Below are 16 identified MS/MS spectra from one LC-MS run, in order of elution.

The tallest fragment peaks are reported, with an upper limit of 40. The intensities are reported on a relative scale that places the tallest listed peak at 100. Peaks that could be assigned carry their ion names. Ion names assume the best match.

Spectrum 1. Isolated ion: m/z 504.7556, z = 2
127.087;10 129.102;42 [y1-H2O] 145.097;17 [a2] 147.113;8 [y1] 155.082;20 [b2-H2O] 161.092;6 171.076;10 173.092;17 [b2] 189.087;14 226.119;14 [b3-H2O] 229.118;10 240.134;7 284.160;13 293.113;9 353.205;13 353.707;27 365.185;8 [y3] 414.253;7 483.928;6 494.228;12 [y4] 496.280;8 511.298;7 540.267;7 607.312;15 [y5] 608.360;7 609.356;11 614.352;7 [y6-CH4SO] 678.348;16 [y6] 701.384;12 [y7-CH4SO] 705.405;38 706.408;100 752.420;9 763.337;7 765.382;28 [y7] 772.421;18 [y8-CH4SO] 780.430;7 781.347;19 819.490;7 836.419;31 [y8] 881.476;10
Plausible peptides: {"ATASAIEAM[Oxidation]K": 0.99}
Calculated monoisotopic mass: 1007.4957 Da; Mass error: +0.9 ppm; Share of listed intensity explained: 42%; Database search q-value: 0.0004; Observed mass: 1007.497 Da; Order not shown by the fragments: A1-T2, A8-M9

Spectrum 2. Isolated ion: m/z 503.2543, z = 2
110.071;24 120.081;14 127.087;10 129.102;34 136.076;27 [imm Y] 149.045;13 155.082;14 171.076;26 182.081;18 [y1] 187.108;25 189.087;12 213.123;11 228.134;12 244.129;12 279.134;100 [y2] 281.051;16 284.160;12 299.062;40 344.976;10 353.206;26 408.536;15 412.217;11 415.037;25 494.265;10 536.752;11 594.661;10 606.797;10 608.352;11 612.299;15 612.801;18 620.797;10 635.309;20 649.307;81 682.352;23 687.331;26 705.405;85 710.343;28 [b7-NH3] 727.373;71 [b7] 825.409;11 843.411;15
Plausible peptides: {"KIQGEGNPY": 0.90}
Calculated monoisotopic mass: 1004.4927 Da; Mass error: +1.3 ppm; Share of listed intensity explained: 25%; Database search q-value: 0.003; Observed mass: 1004.494 Da; Order not shown by the fragments: K1-N7

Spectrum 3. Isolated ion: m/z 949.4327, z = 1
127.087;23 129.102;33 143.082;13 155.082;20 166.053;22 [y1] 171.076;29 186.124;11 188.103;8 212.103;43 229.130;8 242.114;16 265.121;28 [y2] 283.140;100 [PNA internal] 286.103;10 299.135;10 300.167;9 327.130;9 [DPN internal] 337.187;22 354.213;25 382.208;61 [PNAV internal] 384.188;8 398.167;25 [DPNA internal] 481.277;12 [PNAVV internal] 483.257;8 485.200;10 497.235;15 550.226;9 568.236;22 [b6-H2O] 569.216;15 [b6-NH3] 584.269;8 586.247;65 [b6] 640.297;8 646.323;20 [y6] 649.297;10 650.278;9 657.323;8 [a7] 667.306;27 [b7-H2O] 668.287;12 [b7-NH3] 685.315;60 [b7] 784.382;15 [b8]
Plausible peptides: {"TSDPNAVVM[Oxidation]": 0.99}
Calculated monoisotopic mass: 948.4222 Da; Mass error: +3.3 ppm; Share of listed intensity explained: 58%; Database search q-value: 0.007; Observed mass: 948.425 Da; Order not shown by the fragments: T1-D3, P4-A6

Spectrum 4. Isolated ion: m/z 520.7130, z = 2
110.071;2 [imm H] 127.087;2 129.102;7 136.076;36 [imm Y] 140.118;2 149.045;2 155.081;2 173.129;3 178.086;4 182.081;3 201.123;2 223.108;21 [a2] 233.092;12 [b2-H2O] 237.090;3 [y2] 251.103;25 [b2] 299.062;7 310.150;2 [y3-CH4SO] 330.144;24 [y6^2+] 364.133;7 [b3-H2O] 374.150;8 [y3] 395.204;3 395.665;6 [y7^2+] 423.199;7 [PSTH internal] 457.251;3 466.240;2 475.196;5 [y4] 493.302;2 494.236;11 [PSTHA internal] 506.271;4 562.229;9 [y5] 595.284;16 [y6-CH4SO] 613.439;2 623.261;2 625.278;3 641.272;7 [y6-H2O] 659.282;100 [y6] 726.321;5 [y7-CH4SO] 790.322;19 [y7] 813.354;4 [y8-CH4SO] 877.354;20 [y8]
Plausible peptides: {"YSMPSTHAM[Oxidation]": 0.99}
Calculated monoisotopic mass: 1039.4103 Da; Mass error: +1.1 ppm; Share of listed intensity explained: 86%; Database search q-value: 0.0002; Observed mass: 1039.411 Da; Order not shown by the fragments: A8-M9

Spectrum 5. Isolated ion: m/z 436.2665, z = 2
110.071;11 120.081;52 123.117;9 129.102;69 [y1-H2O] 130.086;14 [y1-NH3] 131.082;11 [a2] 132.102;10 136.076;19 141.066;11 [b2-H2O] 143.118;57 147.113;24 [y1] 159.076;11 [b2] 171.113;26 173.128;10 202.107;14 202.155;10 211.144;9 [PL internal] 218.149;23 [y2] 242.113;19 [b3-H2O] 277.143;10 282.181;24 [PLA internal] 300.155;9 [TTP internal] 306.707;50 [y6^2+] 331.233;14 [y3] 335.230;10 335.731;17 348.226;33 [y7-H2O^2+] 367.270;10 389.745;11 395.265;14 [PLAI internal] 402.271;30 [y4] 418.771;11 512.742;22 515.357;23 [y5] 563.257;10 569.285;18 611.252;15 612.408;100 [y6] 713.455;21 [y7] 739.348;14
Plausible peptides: {"GTTPLAIAK": 0.99}
Calculated monoisotopic mass: 870.5175 Da; Mass error: +1.1 ppm; Share of listed intensity explained: 58%; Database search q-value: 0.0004; Observed mass: 870.518 Da; Order not shown by the fragments: G1-T2

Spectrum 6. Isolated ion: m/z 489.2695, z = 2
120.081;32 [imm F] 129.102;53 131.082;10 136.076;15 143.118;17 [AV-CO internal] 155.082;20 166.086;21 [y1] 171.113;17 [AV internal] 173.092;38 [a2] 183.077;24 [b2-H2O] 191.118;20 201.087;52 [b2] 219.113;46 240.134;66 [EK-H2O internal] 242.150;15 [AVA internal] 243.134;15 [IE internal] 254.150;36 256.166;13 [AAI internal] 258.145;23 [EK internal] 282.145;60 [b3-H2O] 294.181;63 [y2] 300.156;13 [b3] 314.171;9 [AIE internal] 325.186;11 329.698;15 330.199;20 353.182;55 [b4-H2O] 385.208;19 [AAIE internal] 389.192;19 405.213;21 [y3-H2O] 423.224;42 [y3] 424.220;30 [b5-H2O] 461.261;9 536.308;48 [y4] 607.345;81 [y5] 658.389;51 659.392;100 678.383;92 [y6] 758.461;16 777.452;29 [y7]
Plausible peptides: {"EAVAAIEKF": 0.99}
Calculated monoisotopic mass: 976.5229 Da; Mass error: +1.5 ppm; Share of listed intensity explained: 67%; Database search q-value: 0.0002; Observed mass: 976.524 Da; Order not shown by the fragments: E1-A2

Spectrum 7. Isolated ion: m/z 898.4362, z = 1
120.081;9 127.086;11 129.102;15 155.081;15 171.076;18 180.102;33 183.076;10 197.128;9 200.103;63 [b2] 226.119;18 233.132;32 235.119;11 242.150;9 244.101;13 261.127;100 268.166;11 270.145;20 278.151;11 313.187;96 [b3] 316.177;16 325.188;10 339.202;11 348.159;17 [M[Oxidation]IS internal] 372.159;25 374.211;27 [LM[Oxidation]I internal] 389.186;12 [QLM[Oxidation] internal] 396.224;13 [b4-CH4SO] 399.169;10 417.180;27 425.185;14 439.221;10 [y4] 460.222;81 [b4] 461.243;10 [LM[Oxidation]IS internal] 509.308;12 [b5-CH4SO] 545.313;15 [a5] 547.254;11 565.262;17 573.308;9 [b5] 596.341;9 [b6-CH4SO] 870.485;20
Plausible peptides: {"AQLM[Oxidation]ISGY": 0.99}
Calculated monoisotopic mass: 897.4266 Da; Mass error: +2.6 ppm; Share of listed intensity explained: 43%; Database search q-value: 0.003; Observed mass: 897.429 Da; Order not shown by the fragments: A1-Q2, S6-Y8

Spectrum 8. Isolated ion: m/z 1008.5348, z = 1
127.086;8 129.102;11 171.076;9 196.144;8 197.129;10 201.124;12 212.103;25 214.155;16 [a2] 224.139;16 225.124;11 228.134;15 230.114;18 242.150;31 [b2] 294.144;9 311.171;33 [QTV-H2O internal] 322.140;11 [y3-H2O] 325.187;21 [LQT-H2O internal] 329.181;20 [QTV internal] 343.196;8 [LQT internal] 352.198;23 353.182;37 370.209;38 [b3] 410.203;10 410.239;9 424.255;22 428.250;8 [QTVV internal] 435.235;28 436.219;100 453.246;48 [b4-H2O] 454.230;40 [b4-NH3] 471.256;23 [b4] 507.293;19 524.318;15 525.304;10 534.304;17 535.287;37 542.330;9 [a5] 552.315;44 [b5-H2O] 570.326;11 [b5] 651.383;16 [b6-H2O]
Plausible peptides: {"QLQTVVGTY": 0.99}
Calculated monoisotopic mass: 1007.5288 Da; Mass error: -1.2 ppm; Share of listed intensity explained: 44%; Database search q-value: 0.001; Observed mass: 1007.528 Da; Order not shown by the fragments: Q1-L2, V6-Y9

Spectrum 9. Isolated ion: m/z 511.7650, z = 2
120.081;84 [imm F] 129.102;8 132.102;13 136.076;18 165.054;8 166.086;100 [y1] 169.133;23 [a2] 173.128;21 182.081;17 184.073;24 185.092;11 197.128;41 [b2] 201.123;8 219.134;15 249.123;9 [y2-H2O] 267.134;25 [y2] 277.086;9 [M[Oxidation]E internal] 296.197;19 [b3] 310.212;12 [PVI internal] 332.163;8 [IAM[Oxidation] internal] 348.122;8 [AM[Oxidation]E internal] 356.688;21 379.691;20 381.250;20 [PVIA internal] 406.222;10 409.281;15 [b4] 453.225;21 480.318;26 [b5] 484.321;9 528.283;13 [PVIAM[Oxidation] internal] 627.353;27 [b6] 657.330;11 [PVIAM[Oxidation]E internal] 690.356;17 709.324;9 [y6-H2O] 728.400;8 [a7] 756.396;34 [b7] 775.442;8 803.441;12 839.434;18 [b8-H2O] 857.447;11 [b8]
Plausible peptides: {"VPVIAM[Oxidation]ETF": 0.98}
Calculated monoisotopic mass: 1021.5154 Da; Mass error: +0.0 ppm; Share of listed intensity explained: 67%; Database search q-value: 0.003; Observed mass: 1021.515 Da; Order not shown by the fragments: V1-P2

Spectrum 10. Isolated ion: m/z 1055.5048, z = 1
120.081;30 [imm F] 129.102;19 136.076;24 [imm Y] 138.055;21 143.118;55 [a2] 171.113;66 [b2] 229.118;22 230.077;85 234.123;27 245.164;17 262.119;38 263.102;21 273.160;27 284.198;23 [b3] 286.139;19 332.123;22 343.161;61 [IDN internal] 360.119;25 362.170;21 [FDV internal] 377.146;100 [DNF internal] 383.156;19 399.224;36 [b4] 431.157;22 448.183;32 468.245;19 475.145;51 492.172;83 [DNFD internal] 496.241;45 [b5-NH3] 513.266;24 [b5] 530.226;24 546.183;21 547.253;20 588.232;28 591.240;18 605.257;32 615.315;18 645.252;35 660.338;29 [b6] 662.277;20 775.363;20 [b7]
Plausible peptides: {"AVIDNFDVY": 0.99}
Calculated monoisotopic mass: 1054.4971 Da; Mass error: +0.4 ppm; Share of listed intensity explained: 47%; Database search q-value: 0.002; Observed mass: 1054.498 Da; Order not shown by the fragments: A1-V2, V8-Y9

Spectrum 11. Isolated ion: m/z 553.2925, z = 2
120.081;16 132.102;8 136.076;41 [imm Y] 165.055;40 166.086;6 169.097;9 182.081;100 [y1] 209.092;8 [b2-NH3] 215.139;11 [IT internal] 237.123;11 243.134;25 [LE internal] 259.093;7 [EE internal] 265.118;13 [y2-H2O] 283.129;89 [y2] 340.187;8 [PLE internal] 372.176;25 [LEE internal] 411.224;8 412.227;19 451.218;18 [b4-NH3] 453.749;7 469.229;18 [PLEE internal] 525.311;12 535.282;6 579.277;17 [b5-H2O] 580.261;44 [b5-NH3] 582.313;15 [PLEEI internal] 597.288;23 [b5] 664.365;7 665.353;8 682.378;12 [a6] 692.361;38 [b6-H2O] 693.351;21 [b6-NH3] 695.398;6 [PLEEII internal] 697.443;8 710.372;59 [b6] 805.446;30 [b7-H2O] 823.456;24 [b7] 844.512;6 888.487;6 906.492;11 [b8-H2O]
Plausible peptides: {"QPLEEIITY": 0.99}
Calculated monoisotopic mass: 1104.5703 Da; Mass error: +0.1 ppm; Share of listed intensity explained: 79%; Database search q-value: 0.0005; Observed mass: 1104.570 Da; Order not shown by the fragments: Q1-E5

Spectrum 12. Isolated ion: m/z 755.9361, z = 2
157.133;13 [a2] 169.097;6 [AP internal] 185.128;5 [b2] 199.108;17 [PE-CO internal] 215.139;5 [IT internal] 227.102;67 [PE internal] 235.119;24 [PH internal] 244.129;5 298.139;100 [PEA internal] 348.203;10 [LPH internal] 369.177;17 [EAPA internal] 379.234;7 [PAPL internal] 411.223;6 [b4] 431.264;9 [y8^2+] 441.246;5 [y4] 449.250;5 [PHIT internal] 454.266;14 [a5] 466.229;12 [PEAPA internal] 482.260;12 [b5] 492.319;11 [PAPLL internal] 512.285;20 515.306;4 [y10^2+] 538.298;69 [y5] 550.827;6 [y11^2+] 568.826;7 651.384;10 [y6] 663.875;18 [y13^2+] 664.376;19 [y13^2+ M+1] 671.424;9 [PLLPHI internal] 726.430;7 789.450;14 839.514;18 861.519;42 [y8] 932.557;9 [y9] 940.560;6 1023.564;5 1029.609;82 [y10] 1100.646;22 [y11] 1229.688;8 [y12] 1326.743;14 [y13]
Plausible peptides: {"ALPEAPAPLLPHITA": 0.99}
Calculated monoisotopic mass: 1509.8555 Da; Mass error: +1.4 ppm; Share of listed intensity explained: 89%; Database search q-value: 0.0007; Observed mass: 1509.858 Da; Order not shown by the fragments: A1-L2, P8-L9, H12-A15

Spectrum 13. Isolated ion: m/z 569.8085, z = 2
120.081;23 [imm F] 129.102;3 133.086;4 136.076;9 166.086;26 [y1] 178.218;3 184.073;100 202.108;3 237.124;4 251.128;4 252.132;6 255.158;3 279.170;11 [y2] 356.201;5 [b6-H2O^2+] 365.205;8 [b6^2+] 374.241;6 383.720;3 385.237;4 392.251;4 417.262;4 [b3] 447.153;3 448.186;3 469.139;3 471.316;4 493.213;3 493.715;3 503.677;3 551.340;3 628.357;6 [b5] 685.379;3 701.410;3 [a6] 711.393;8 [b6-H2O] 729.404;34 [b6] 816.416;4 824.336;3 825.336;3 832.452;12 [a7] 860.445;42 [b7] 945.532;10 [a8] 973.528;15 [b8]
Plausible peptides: {"RLFPNTMLF": 0.99}
Calculated monoisotopic mass: 1137.6005 Da; Mass error: +1.7 ppm; Share of listed intensity explained: 52%; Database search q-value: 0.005; Observed mass: 1137.602 Da; Order not shown by the fragments: R1-F3, P4-N5

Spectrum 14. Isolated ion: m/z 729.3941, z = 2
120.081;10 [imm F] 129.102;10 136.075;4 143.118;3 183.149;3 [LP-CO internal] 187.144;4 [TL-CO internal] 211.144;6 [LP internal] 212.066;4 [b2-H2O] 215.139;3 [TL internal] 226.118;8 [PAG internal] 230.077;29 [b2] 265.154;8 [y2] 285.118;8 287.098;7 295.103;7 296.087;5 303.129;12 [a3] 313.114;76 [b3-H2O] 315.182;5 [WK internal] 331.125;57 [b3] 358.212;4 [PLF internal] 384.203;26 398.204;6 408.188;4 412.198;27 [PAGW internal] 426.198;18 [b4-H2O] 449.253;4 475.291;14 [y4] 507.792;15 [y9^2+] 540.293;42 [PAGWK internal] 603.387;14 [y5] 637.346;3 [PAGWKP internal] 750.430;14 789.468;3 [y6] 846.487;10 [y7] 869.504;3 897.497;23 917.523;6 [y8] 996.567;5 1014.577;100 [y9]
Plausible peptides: {"DNTLPAGWKPLFV": 0.99}
Calculated monoisotopic mass: 1456.7715 Da; Mass error: +1.5 ppm; Share of listed intensity explained: 79%; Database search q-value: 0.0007; Observed mass: 1456.774 Da; Order not shown by the fragments: D1-N2, P10-L11, F12-V13

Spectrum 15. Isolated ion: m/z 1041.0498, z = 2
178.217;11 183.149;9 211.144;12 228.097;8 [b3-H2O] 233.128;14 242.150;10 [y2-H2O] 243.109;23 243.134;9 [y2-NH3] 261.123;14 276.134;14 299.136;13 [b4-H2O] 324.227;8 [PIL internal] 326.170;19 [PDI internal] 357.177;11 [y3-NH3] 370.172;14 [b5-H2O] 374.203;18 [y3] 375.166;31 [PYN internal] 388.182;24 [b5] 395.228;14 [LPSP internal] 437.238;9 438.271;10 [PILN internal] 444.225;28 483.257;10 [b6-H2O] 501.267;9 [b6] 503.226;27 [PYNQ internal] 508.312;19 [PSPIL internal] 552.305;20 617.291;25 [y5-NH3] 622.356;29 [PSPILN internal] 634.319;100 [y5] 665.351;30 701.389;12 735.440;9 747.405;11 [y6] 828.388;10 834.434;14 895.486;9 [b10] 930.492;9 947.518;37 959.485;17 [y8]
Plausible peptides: {"SSAAALPSPILNPDIPYNQL": 0.90}
Calculated monoisotopic mass: 2080.0841 Da; Mass error: +0.5 ppm; Share of listed intensity explained: 62%; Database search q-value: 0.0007; Observed mass: 2080.085 Da; Order not shown by the fragments: S1-A5, P7-I10, L11-N12, P13-D14, P16-Y17, N18-L20

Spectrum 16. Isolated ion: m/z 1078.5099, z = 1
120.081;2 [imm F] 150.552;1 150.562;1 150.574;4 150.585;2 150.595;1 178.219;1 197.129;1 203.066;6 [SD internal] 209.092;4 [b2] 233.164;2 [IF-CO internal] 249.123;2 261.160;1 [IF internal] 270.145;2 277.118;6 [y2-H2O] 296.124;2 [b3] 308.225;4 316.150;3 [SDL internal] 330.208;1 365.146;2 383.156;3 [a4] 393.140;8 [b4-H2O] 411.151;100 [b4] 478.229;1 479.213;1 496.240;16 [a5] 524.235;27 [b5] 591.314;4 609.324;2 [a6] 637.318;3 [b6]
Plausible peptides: {"[Gln->pyro-Glu]-QPSDLIFEF": 0.99}
Calculated monoisotopic mass: 1077.5019 Da; Mass error: +0.7 ppm; Share of listed intensity explained: 86%; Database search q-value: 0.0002; Observed mass: 1077.503 Da; Order not shown by the fragments: Q1-P2, F7-F9

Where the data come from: The analysed material came from Homo sapiens. Sample details: extract: HLA-I bound peptides (immunoprecipitation). Note that the peptides were measured with no protease digestion. Instrument used: Orbitrap Fusion Lumos. Fragmentation used: HCD.